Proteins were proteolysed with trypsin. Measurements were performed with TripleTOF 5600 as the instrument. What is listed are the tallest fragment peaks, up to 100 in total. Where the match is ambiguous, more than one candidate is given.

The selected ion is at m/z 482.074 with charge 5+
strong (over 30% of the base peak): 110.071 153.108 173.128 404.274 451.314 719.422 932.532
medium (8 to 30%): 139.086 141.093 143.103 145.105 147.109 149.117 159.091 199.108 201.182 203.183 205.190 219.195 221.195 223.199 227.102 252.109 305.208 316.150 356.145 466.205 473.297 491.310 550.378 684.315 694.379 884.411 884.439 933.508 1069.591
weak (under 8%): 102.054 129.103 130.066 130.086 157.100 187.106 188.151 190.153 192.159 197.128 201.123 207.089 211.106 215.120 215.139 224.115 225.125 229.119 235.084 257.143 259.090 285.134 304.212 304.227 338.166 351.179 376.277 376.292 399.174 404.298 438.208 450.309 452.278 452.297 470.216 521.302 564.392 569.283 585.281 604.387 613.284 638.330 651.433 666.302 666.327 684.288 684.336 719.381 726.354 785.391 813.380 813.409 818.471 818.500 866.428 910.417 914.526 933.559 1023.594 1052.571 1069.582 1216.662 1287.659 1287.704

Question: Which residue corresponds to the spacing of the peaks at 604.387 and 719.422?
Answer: The interval measures 115.035 and matches aspartate (D), residue mass 115.027.

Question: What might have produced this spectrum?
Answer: [+304.2054]-VSLDVNHFAPEELTVK[+304.2054] (0.99)

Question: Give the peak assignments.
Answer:
  451.31 y1
  550.38 y2
  651.43 y3
  404.27 b1
  491.31 b2
  604.39 b3
  719.42 b4
  818.50 b5
  932.53 b6
  1069.59 b7
  1216.66 b8
  1287.70 b9
  473.30 b2-H2O
  914.53 b6-H2O
  1052.57 b7-NH3
  813.41 b12-NH3++
  376.29 a1
  316.15 int(SLD)
  351.18 int(VNH)
  356.15 int(PEE)
  399.17 int(NHF)
  466.21 int(DVNH)
  470.22 int(NHFA)
  102.05 immonium E
  110.07 immonium H

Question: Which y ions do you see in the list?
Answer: y1, y2 and y3.

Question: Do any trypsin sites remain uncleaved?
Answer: None were missed.

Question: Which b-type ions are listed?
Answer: b1, b2, b3, b4, b5, b6, b7, b8 and b9.